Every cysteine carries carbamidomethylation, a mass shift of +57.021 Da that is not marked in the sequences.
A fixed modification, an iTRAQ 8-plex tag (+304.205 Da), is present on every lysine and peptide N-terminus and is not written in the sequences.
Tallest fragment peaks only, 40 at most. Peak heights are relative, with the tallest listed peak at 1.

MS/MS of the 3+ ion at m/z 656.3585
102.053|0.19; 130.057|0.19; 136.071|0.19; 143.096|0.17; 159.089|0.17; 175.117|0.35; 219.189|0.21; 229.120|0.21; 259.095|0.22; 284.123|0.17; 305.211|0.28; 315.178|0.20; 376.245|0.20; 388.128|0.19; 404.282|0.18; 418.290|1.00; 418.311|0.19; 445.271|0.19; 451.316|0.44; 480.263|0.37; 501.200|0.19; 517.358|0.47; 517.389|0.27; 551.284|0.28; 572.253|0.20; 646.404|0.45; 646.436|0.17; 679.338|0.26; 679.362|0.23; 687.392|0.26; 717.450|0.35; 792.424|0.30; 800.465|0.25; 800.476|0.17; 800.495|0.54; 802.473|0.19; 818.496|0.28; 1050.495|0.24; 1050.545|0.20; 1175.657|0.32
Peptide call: IVEATVEEIQAAFSR - high
Mods: only the fixed ones; Chemical formula: C80[13C]7H143N22[15N]O28; Theoretical neutral mass: 1966.0678 Da; Mass error: -7.2 ppm; Bond coverage: 10 of 14; Observed mass: 1966.054 Da
Peak annotations:
102.053|0.19 <imm E>; 130.057|0.19 <?>; 136.071|0.19 <?>; 143.096|0.17 <?>; 159.089|0.17 <?>; 175.117|0.35 <y1>; 219.189|0.21 <?>; 229.120|0.21 <?>; 259.095|0.22 <?>; 284.123|0.17 <?>; 305.211|0.28 <intact tag>; 315.178|0.20 <?>; 376.245|0.20 <?>; 388.128|0.19 <?>; 404.282|0.18 <?>; 418.290|1.00 <b1>; 418.311|0.19 <?>; 445.271|0.19 <?>; 451.316|0.44 <?>; 480.263|0.37 <y4>; 501.200|0.19 <?>; 517.358|0.47 <b2>; 517.389|0.27 <?>; 551.284|0.28 <y5>; 572.253|0.20 <?>; 646.404|0.45 <b3>; 646.436|0.17 <?>; 679.338|0.26 <?>; 679.362|0.23 <y6>; 687.392|0.26 <?>; 717.450|0.35 <b4>; 792.424|0.30 <y7>; 800.465|0.25 <?>; 800.476|0.17 <b5-H2O>; 800.495|0.54 <?>; 802.473|0.19 <?>; 818.496|0.28 <b5>; 1050.495|0.24 <?>; 1050.545|0.20 <?>; 1175.657|0.32 <b8>

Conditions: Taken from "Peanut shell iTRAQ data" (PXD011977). The specimen is from Arachis hypogaea. Recorded for this sample: run type: fraction series; material: shell; extract: high-pH reversed-phase peptide fraction; itraq channels: mixed treatment conditions. Proteins were subjected to digestion with trypsin. Note that the instrument was TripleTOF 5600.